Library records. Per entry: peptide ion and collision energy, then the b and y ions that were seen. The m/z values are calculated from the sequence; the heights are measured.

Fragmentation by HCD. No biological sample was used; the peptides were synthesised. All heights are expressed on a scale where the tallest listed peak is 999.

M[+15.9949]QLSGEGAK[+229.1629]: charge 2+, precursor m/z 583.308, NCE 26
276.10 609 b2
376.28 200 y1
389.19 529 b3
447.31 110 y2
476.22 130 b4
504.33 480 y3
633.38 150 y4
662.28 110 b6
690.40 410 y5
777.43 999 y6
890.51 500 y7

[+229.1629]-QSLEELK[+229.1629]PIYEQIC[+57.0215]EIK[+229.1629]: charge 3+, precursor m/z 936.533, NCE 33
358.23 350 b1
376.28 659 y1
389.72 10 y4^2
445.26 140 b2
446.26 60 y5^2
489.36 330 y2
558.34 120 b3
618.40 160 y3
643.89 999 b7^2
687.39 180 b4
692.42 60 b8^2
748.96 280 b9^2
761.41 50 y10^2
778.43 480 y4
816.43 260 b5
830.49 150 b10^2
891.52 210 y5
895.01 250 b11^2
929.51 220 b6
940.04 60 y11^2
959.04 230 b12^2
996.58 50 y12^2
1015.58 100 b13^2
1019.58 150 y6
1061.11 40 y13^2
1095.60 20 b14^2
1125.63 20 y14^2
1148.62 110 y7
1216.66 20 b16^2
1286.77 110 b7
1311.68 110 y8
1496.91 10 b9
1521.82 200 y10

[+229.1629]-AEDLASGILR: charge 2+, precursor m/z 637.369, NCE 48
175.12 789 y1
288.20 80 y2
301.21 170 b1
401.29 20 y3
430.25 180 b2
458.31 60 y4
545.28 999 b3
616.38 70 y6
658.36 390 b4
729.46 270 y7
816.43 150 b6
844.49 60 y8
873.45 220 b7
973.53 20 y9
986.54 20 b8

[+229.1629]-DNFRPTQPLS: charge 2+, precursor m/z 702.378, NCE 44
106.05 40 y1
219.13 240 y2
316.19 270 y3
345.20 999 b1
444.25 30 y4
459.24 829 b2
480.76 70 b6^2
544.79 100 b7^2
545.29 30 y5
593.31 60 b8^2
606.31 500 b3
642.35 60 y6
762.41 50 b4
945.52 30 y8
960.51 80 b6
1059.56 160 y9
1088.57 50 b7

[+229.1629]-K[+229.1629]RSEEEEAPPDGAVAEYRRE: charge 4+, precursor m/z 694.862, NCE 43
148.06 100 y1
304.16 130 y2
312.17 290 y4^2
406.57 50 b6^3
412.21 60 y6^2
449.58 200 b7^3
473.26 220 b8^3
480.31 80 b4^2
497.26 30 y8^2
525.77 949 y9^2
544.83 80 b5^2
609.35 320 b6^2
623.33 90 y4
631.81 110 y11^2
673.87 999 b7^2
680.34 170 y12^2
709.39 619 b8^2
715.85 100 y13^2
757.91 110 b9^2
823.41 60 y6
863.95 230 b11^2
892.46 110 b12^2
927.98 120 b13^2
1017.46 40 y18^2
1050.53 60 y9
1262.61 50 y11

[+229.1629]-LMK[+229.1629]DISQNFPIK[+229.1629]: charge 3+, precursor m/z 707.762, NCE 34
293.71 115 y3^2
343.25 96 b1
367.24 19 y4^2
376.28 327 y1
416.28 38 b3^2
473.79 788 b4^2
474.29 269 b2
489.36 96 y2
530.34 173 b5^2
573.85 154 b6^2
586.41 999 y3
637.88 269 b7^2
694.90 903 b8^2
733.48 154 y4
768.44 423 b9^2
816.96 19 b10^2
824.50 19 y10^2
847.52 96 y5
873.50 38 b11^2
890.02 58 y11^2
946.58 77 b4
975.58 58 y6
1062.61 58 y7
1175.70 38 y8

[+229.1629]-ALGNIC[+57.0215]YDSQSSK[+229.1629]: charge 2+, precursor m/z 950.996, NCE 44
301.21 999 b1
376.28 280 y1
414.29 380 b2
463.31 190 y2
471.31 300 b3
550.34 230 y3
585.36 659 b4
678.40 50 y4
698.44 140 b5
765.43 190 y5
858.47 80 b6
880.46 50 y6
1043.52 20 y7
1136.56 60 b8
1203.55 30 y8
1223.59 20 b9
1316.64 10 y9

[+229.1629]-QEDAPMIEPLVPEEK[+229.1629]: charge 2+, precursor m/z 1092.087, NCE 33
358.23 130 b1
376.28 180 y1
487.27 120 b2
505.32 110 y2
602.30 769 b3
634.36 10 y3
673.34 340 b4
731.41 999 y4
770.39 50 b5
830.48 100 y5
901.43 210 b6
1014.51 160 b7
1040.62 220 y7
1143.56 250 b8
1169.66 60 y8
1282.75 20 y9
1353.69 80 b10
1452.76 90 b11
1510.84 20 y11
1581.88 20 y12

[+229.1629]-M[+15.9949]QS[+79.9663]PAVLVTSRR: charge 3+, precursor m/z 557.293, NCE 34
175.12 440 y1
260.15 50 y4^2
309.69 80 y5^2
331.22 30 y2
366.23 220 y6^2
377.21 40 b1
415.76 140 y7^2
418.25 40 y3
451.28 20 y8^2
499.81 999 y9^2
505.26 20 b2
519.30 250 y4
618.37 170 y5
731.45 110 y6
748.38 30 b11^2
830.52 50 y7
840.35 50 b5
939.42 30 b6

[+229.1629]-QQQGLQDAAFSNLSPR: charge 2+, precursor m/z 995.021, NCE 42
175.12 270 y1
272.17 390 y2
358.23 999 b1
359.20 140 y3
472.29 110 y4
486.29 480 b2
539.27 10 y10^2
614.35 290 b3
671.37 350 b4
673.36 90 y6
784.45 240 b5
820.43 60 y7
891.47 60 y8
912.51 80 b6
962.51 480 y9
1027.54 200 b7
1077.53 60 y10
1098.57 70 b8
1169.61 70 b9
1205.59 30 y11
1318.68 10 y12
1375.70 40 y13
1503.76 20 y14

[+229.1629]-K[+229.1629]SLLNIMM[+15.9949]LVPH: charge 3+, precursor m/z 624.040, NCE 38
156.08 579 y1
253.13 809 y2
337.73 30 b2^2
352.20 10 y3
394.28 60 b3^2
450.82 90 b4^2
507.84 689 b5^2
564.38 949 b6^2
587.43 20 b1
629.90 999 b7^2
674.46 10 b2
703.42 729 b8^2
759.96 80 b9^2
787.54 20 b3
900.63 30 b4
1014.67 60 b5
1127.76 40 b6
1258.80 30 b7

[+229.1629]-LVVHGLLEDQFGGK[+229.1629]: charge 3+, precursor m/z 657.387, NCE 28
245.66 20 y3^2
339.73 110 b4^2
343.25 10 b1
368.24 480 b5^2
376.28 60 y1
383.23 10 y5^2
424.78 639 b6^2
433.30 190 y2
442.32 30 b2
481.32 430 b7^2
490.32 999 y3
541.39 120 b3
545.84 549 b8^2
561.80 20 y8^2
603.36 729 b9^2
637.39 669 y4
646.86 20 y10^2
667.39 919 b10^2
678.45 140 b4
715.39 40 y11^2
735.47 50 b5
740.92 410 b11^2
765.45 180 y5
769.43 120 b12^2
797.94 20 b13^2
848.56 70 b6
880.47 260 y6
961.64 50 b7
1009.52 200 y7
1090.68 30 b8
1122.60 90 y8
1205.71 50 b9
1292.70 20 y10
1333.77 10 b10